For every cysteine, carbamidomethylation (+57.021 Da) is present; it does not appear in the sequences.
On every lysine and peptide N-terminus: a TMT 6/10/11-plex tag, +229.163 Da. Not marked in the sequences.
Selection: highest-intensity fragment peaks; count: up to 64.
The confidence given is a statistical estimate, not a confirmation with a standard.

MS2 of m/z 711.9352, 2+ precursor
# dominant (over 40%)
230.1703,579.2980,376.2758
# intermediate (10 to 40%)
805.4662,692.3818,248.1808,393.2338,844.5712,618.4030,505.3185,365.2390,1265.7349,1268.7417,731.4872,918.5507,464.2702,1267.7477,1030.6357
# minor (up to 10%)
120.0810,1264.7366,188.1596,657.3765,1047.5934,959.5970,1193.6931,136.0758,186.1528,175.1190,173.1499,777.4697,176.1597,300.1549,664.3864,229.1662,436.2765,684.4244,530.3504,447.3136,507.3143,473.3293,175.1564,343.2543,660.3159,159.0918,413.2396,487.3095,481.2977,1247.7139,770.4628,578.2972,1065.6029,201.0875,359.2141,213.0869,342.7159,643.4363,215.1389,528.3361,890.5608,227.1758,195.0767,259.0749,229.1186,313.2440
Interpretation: YADLLLEK
Est. probability: 99%
Calculated mass: 1421.8536 Da | Mass error: +1.6 ppm | Intensity explained: 71% | Bond coverage: 7 of 7 | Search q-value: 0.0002 | Neutral mass: 1421.856 Da
Explained peaks: {"376.2758": "y_1", "505.3185": "y_2", "618.4030": "y_3", "731.4872": "y_4", "844.5712": "y_5", "959.5970": "y_6", "1030.6357": "y_7", "393.2338": "b_1", "464.2702": "b_2", "579.2980": "b_3", "692.3818": "b_4", "805.4662": "b_5", "918.5507": "b_6", "1047.5934": "b_7", "487.3095": "y_2-H2O", "365.2390": "a_1", "436.2765": "a_2", "664.3864": "a_4", "777.4697": "a_5", "890.5608": "a_6", "227.1758": "int(LL)", "229.1186": "int(DL)", "300.1549": "int(ADL)", "413.2396": "int(ADLL)", "136.0758": "imm Y", "230.1703": "whole tag"}

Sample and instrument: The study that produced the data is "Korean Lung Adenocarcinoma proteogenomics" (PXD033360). The sample material stems from Homo sapiens. Digested with trypsin. Fragment spectra were generated by HCD and measured on Q Exactive.